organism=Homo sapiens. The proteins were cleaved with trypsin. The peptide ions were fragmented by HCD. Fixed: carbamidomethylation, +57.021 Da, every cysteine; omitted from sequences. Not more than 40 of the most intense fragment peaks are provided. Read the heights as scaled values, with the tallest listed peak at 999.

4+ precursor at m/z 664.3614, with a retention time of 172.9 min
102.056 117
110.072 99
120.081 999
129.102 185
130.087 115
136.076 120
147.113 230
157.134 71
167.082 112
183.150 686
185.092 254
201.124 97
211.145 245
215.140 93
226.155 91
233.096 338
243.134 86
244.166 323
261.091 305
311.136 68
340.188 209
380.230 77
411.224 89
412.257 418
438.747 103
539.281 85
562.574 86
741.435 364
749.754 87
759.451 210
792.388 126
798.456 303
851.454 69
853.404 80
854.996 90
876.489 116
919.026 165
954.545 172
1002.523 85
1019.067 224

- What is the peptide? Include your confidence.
  EMFPIEAGAINPENRIIPHLPAPK - 99%

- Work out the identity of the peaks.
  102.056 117 a(1)
110.072 99 imm(H)
120.081 999 imm(F)
129.102 185 y(1)-H2O
130.087 115 y(1)-NH3
136.076 120 ?
147.113 230 y(1)
157.134 71 ?
167.082 112 ?
183.150 686 internal PI-CO
185.092 254 ?
201.124 97 ?
211.145 245 internal PI
215.140 93 internal IE-CO
226.155 91 y(2)-H2O
233.096 338 a(2)
243.134 86 internal IE
244.166 323 y(2)
261.091 305 b(2)
311.136 68 ?
340.188 209 internal PIE
380.230 77 y(7) 2+
411.224 89 internal PIEA
412.257 418 y(4)
438.747 103 ?
539.281 85 internal PIEAGA
562.574 86 y(21) 4+
741.435 364 y(13) 2+
749.754 87 y(21) 3+
759.451 210 y(7)
792.388 126 ?
798.456 303 y(14) 2+
851.454 69 ?
853.404 80 ?
854.996 90 y(15) 2+
876.489 116 ?
919.026 165 y(17) 2+
954.545 172 y(18) 2+
1002.523 85 ?
1019.067 224 y(19) 2+